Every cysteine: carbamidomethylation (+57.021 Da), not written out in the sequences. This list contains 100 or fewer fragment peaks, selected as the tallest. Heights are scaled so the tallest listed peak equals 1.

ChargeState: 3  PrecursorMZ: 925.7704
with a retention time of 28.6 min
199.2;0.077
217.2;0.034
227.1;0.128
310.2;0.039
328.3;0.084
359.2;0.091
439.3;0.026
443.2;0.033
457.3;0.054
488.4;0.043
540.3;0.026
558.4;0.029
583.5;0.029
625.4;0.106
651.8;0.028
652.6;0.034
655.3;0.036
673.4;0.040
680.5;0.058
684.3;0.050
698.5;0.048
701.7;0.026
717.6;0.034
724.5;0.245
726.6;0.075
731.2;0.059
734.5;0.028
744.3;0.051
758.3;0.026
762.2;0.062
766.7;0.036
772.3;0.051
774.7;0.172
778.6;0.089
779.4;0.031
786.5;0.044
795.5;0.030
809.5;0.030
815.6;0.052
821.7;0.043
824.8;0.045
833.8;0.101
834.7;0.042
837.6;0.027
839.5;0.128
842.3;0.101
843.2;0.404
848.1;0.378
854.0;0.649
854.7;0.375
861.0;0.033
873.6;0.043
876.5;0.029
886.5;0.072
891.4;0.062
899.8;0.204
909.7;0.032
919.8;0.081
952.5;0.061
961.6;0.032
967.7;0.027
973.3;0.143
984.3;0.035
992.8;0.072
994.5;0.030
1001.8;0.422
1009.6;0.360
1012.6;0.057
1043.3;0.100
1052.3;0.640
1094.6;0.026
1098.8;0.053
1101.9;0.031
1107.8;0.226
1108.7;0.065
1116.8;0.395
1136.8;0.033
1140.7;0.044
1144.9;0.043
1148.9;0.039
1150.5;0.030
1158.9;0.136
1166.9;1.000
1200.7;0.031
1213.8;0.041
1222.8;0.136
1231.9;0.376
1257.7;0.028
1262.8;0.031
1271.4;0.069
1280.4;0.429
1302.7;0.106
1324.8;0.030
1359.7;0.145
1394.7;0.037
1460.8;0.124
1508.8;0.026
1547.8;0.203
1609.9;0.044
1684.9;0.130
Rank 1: TDPETETGFIHSTGHGVGLDVHESPR
Match confidence: 99%
Theoretical neutral mass: 2774.2896 Da
Precursor error: -0.1 ppm
Matched intensity: 67%
Bond coverage: 20 of 25
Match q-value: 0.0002
Assigned peaks: 359.2 -> y(3) +SPR, 488.4 -> y(4) +E, 625.4 -> y(5) +H, 724.5 -> y(6) +V, 839.5 -> y(7) +D, 952.5 -> y(8) +L, 1009.6 -> y(9) +G, 1302.7 -> y(12) +HGV, 1359.7 -> y(13) +G, 680.5 -> y(13)^2+, 1460.8 -> y(14) +T, 1547.8 -> y(15) +S, 774.7 -> y(15)^2+, 1684.9 -> y(16) +H, 843.2 -> y(16)^2+, 899.8 -> y(17)^2+ +I, 973.3 -> y(18)^2+ +F, 1001.8 -> y(19)^2+ +G, 1052.3 -> y(20)^2+ +T, 1116.8 -> y(21)^2+ +E, 1166.9 -> y(22)^2+ +T, 778.6 -> y(22)^3+, 1231.9 -> y(23)^2+ +E, 1280.4 -> y(24)^2+ +P, 854.0 -> y(24)^3+, 217.2 -> b(2) +TD, 443.2 -> b(4) +PE, 673.4 -> b(6) +TE, 1043.3 -> y(20)-18^2+, 1107.8 -> y(21)-18^2+, 1222.8 -> y(23)-18^2+, 199.2 -> b(2)-18, 655.3 -> b(6)-18, 919.8 -> p-18^3+

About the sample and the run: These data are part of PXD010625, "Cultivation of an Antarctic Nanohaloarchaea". The sample: run type: fraction series; organism: Candidatus Nanohaloarchaeum antarcticus with Halorubrum lacusprofundi (enrichment co-culture); material: cells (whole cell protein extract); extract: SDS-PAGE gel slice, in-gel trypsin digest; fraction: gel slice 52-95 kDa. Proteins were digested with trypsin. Tandem mass spectra were obtained on Orbitrap Fusion Lumos. Expect fragment mass errors of up to 0.5 m/z.